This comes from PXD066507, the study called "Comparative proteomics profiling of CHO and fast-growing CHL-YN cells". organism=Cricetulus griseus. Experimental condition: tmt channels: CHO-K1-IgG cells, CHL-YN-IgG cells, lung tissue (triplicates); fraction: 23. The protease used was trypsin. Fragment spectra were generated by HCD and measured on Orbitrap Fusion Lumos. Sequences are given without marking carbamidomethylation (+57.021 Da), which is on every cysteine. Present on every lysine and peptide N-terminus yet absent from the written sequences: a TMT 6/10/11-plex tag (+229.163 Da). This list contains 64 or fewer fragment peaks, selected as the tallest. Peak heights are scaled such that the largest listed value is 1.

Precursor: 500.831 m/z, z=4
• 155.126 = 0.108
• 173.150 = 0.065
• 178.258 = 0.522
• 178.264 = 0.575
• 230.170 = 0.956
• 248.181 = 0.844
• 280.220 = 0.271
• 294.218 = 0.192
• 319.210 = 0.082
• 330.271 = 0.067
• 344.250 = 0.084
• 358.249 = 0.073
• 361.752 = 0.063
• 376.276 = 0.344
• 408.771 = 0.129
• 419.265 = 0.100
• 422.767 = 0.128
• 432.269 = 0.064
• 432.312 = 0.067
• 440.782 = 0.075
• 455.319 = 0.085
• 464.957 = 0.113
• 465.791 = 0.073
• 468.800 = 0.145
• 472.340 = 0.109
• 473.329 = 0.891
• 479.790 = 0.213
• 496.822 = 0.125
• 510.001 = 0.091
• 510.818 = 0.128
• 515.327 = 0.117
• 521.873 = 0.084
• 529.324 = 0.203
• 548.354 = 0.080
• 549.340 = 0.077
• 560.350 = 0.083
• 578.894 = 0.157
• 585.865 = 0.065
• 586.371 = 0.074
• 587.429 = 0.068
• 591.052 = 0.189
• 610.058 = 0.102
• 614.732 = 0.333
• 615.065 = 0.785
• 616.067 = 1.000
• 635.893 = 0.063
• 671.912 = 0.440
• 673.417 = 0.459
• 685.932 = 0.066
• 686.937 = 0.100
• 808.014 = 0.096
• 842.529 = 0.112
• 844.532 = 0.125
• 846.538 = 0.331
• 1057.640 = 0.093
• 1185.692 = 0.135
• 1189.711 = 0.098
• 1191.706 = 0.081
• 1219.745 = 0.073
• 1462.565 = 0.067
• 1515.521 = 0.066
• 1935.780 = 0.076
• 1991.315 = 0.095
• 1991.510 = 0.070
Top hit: KQENVLKPK
Confidence: near certain, 99%
Elemental formula: C80[13C]16H166N18[15N]4O22; Calculated monoisotopic mass: 1999.2965 Da; Matched intensity: 31%; Bonds covered: 8 of 8; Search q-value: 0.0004; Measured neutral mass: 1999.295 Da; Order not fixed by the main ion series: none
Annotated peaks:
m/z 376.276: y1
m/z 473.329: y2
m/z 472.340: y4++
m/z 521.873: y5++
m/z 578.894: y6++
m/z 587.429: b1
m/z 294.218: b1++
m/z 358.249: b2++
m/z 844.532: b3
m/z 422.767: b3++
m/z 479.790: b4++
m/z 1057.640: b5
m/z 529.324: b5++
m/z 585.865: b6++
m/z 510.001: b7+++
m/z 455.319: y2-H2O
m/z 230.170: cleaved tag
m/z 586.371: b6++ 13C